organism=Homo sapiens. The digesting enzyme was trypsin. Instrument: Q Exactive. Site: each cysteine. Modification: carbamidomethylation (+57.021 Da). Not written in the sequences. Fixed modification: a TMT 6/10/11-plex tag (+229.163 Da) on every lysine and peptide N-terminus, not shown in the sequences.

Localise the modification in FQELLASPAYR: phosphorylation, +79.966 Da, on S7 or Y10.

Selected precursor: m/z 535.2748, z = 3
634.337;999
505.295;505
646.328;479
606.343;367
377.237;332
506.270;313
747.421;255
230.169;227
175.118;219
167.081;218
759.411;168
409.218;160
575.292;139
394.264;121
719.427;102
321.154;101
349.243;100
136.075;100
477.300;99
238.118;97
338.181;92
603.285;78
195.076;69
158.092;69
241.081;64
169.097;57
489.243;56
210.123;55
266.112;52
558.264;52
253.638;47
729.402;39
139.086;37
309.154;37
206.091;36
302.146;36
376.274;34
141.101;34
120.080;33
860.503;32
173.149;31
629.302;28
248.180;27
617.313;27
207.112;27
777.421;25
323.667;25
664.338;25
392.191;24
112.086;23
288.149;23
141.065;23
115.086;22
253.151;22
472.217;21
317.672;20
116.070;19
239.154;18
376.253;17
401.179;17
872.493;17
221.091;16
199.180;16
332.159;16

Site assignment: S7 (FQELLAS(ph)PAYR). With the modification on S7 there is a fit to y2 at 338.181, y3 at 409.218 and y4 at 506.270; with it on Y10 there is not.

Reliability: almost certain, 99%
Peak assignments: [(112.086, "imm. R-NH3"), (120.080, "imm. F"), (136.075, "imm. Y"), (141.101, "internal-PA-CO"), (158.092, "y1-NH3"), (169.097, "internal-PA"), (175.118, "y1"), (230.169, "whole tag"), (253.638, "y4^2+"), (288.149, "y5-H3PO4^2+"), (321.154, "y2-NH3"), (323.667, "y6-H3PO4^2+"), (332.159, "internal-PAY"), (338.181, "y2"), (349.243, "a1"), (377.237, "b1"), (392.191, "y3-NH3"), (409.218, "y3"), (477.300, "a2"), (489.243, "y4-NH3"), (505.295, "b2"), (506.270, "y4"), (575.292, "y5-H3PO4"), (606.343, "a3"), (617.313, "b3-NH3"), (634.337, "b3"), (646.328, "y6-H3PO4"), (719.427, "a4"), (747.421, "b4"), (759.411, "y7-H3PO4"), (860.503, "b5"), (872.493, "y8-H3PO4")]